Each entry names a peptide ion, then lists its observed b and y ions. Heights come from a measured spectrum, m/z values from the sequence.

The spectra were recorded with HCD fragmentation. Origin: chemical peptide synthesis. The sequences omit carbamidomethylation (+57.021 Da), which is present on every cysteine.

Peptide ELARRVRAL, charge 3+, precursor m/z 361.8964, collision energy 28
132.102 49 y1
203.139 13 y2
243.134 17 b2
307.708 53 y5++
313.690 39 b5++
359.240 36 y3
421.278 100 y7++
441.275 44 b7++
458.309 76 y4
476.794 20 b8++
626.373 13 b5

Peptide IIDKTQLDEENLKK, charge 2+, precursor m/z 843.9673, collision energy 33
147.113 34 y1
227.175 37 b2
275.208 55 y2
342.202 24 b3
388.292 14 y3
470.297 18 b4
502.335 21 y4
571.345 33 b5
631.377 16 y5
673.370 51 y11++
699.404 16 b6
730.883 47 y12++
760.420 49 y6
787.425 28 y13++
812.488 12 b7
875.447 47 y7
927.515 15 b8
988.531 43 y8
1116.589 34 y9
1185.600 13 b10
1217.637 100 y10
1299.643 14 b11
1412.727 11 b12
1460.759 41 y12

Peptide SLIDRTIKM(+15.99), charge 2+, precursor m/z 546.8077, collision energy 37
166.053 100 y1
201.123 32 b2
294.148 20 y2
314.207 1 b3
332.694 2 y5++
390.208 1 y6++
407.232 1 y3
429.234 1 b4
446.750 7 y7++
503.292 5 y8++
508.280 1 y4
585.336 11 b5
664.381 6 y5
686.383 21 b6
779.408 26 y6
799.467 26 b7
892.492 44 y7
927.562 37 b8

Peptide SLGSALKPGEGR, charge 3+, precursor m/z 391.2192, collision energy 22
175.119 1 y1
201.123 12 b2
232.140 2 y2
258.132 2 y5++
322.180 2 y6++
345.177 1 b4
361.183 1 y3
378.722 1 y7++
414.240 4 y8++
416.214 1 b5
418.204 1 y4
457.756 6 y9++
486.267 100 y10++
515.257 19 y5
529.298 1 b6
542.809 3 y11++
643.352 4 y6
756.436 1 y7
827.473 1 y8